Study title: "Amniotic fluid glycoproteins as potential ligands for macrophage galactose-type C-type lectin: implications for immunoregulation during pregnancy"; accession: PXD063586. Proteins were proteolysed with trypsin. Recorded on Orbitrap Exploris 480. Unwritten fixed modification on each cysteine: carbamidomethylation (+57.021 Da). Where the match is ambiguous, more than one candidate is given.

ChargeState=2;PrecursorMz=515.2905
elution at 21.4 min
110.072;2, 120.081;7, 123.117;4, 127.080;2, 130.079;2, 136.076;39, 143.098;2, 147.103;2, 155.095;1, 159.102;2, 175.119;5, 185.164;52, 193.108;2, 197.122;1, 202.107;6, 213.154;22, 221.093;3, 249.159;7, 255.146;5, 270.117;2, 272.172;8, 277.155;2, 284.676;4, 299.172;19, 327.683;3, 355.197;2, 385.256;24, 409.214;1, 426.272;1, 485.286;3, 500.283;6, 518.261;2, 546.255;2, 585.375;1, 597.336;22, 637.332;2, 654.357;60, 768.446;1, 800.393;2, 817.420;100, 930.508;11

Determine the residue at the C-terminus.
Arginine (R).

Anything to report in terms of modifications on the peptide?
None to report.

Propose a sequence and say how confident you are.
  VLYGPDLPR [99%]

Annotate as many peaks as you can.
136.076 is imm. Y | 175.119 is y1 | 185.164 is a2 | 221.093 is int YG | 249.159 is int LY-CO | 255.146 is y2-NH3 | 272.172 is y2 | 277.155 is int LY | 299.172 is y5^2+ | 327.683 is y6^2+ | 385.256 is y3 | 409.214 is y7^2+ | 500.283 is y4 | 597.336 is y5 | 637.332 is y6-NH3 | 654.357 is y6 | 800.393 is y7-NH3 | 817.420 is y7 | 930.508 is y8

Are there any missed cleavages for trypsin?
It has none.

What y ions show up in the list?
y1, y2, y3, y4, y5, y6, y7 and y8.

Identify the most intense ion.
The signal at m/z 817.420 corresponds to y7, namely the last 7 residues (YGPDLPR), charge 1+.

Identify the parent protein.
Pregnancy-specific beta-1-glycoprotein 1 (PSG1, P11464), residues 328 to 336; number of other genes with the same peptide: 5.